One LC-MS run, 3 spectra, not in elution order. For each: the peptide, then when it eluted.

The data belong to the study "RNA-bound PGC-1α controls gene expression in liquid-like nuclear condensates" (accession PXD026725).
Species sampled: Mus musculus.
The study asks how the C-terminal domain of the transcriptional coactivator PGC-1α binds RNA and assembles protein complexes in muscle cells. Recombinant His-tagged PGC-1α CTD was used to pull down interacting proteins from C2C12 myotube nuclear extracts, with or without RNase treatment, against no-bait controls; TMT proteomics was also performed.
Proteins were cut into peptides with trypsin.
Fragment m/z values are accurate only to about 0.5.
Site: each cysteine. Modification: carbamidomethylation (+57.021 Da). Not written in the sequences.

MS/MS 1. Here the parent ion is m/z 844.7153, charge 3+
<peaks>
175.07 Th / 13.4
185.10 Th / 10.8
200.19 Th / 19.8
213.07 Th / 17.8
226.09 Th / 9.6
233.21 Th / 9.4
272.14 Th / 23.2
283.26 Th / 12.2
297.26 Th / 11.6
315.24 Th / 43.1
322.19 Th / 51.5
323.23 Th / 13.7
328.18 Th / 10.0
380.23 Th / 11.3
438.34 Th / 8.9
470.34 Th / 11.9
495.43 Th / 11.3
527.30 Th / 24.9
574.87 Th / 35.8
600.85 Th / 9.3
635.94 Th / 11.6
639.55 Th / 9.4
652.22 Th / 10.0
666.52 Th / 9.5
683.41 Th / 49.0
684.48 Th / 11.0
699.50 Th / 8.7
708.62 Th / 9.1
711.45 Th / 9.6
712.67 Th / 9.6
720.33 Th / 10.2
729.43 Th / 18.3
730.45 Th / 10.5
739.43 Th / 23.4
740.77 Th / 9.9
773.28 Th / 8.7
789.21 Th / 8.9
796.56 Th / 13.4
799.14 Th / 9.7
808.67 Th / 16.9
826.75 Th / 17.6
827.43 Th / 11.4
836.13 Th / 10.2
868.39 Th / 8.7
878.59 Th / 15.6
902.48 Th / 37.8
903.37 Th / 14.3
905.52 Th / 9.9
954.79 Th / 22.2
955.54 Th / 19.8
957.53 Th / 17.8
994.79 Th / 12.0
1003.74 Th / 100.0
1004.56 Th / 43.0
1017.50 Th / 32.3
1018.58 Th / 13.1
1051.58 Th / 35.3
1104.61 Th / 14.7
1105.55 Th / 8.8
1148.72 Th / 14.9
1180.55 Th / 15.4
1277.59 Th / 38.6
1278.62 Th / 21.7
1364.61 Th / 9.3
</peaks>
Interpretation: AKDPDPPGKDFSPYDYSQSDFR
Estimated probability: 99%
Other contenders: nothing close
Identified fragments:
| m/z | ion |
|---|---|
| 175.07 | y1 |
| 200.19 | b2 |
| 297.26 | b3-H2O |
| 315.24 | b3 |
| 322.19 | y2 |
| 527.30 | b5 |
| 639.55 | y10 2+ |
| 652.22 | y5 |
| 739.43 | y6 |
| 902.48 | y7 |
| 903.37 | y7 13C |
| 1003.74 | y17 2+ |
| 1017.50 | y8 |
| 1018.58 | y8 13C |
| 1180.55 | y9 |
| 1277.59 | y10 |
| 1278.62 | y10 13C |
| 1364.61 | y11 |
Eluted at 45.0 min

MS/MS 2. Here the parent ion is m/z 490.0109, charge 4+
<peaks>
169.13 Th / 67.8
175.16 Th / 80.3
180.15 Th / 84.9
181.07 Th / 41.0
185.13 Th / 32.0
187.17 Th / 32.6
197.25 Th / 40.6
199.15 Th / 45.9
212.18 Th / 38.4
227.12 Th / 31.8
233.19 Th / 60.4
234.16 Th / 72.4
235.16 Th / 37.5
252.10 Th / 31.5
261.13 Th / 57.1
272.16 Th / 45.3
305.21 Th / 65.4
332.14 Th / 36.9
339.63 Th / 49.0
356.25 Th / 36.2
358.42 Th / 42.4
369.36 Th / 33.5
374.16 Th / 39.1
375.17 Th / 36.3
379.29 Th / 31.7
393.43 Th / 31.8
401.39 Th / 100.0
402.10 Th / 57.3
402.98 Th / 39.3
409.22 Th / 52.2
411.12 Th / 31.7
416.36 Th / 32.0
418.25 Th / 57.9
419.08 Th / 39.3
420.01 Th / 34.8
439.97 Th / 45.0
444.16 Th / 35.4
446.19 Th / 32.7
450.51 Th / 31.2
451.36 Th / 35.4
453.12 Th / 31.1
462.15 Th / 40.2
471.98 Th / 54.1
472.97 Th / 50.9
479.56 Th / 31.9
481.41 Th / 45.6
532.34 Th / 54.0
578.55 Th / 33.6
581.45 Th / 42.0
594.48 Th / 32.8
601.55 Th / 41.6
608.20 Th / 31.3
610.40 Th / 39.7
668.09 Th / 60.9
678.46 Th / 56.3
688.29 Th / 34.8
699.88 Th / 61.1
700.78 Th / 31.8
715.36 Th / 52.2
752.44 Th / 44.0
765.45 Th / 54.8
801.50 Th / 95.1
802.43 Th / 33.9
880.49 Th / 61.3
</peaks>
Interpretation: IM(+15.99)ILNHPDKGGSPYLASK
Estimated probability: 99%
Other contenders: nothing close
Identified fragments:
| m/z | ion |
|---|---|
| 233.19 | a2 |
| 234.16 | y2 |
| 261.13 | b2 |
| 305.21 | y3 |
| 374.16 | b3 |
| 418.25 | y4 |
| 581.45 | y5 |
| 610.40 | y12 2+ |
| 678.46 | y6 |
| 765.45 | y7 |
Eluted at 40.0 min

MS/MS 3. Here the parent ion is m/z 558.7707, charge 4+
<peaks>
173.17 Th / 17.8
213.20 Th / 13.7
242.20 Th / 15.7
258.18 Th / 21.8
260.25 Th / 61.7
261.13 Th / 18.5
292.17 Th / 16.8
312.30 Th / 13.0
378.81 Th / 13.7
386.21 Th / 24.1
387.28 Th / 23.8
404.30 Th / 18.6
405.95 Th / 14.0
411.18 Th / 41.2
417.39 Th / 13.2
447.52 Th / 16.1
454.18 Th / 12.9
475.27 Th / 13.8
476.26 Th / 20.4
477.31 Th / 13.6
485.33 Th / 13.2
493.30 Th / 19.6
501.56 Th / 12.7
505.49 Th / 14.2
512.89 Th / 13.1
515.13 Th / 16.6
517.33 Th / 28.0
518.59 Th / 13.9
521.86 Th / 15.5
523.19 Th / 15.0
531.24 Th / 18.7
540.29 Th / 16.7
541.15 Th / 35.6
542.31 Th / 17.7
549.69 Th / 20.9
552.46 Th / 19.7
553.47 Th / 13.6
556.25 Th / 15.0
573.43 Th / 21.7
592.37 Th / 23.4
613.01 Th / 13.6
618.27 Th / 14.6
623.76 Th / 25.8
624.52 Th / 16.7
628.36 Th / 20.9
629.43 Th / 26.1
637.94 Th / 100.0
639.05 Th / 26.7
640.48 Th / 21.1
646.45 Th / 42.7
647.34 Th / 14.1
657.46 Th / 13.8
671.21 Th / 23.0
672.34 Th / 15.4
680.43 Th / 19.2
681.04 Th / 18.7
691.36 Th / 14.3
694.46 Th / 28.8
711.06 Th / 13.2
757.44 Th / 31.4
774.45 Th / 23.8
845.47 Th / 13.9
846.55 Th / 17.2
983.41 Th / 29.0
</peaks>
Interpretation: YKALEQHDCEIAQEIQEK
Estimated probability: 99%
Other contenders: nothing close
Identified fragments:
| m/z | ion |
|---|---|
| 258.18 | y2-H2O |
| 292.17 | b2 |
| 386.21 | y3-H2O |
| 404.30 | y3 |
| 476.26 | b4 |
| 493.30 | b8 2+ |
| 517.33 | y4 |
| 573.43 | b9 2+ |
| 628.36 | y5-H2O |
| 637.94 | b10 2+ |
| 646.45 | y5 |
| 647.34 | y5 13C |
| 694.46 | b11 2+ |
| 757.44 | y6-NH3 |
| 774.45 | y6 |
| 845.47 | y7 |
Eluted at 37.9 min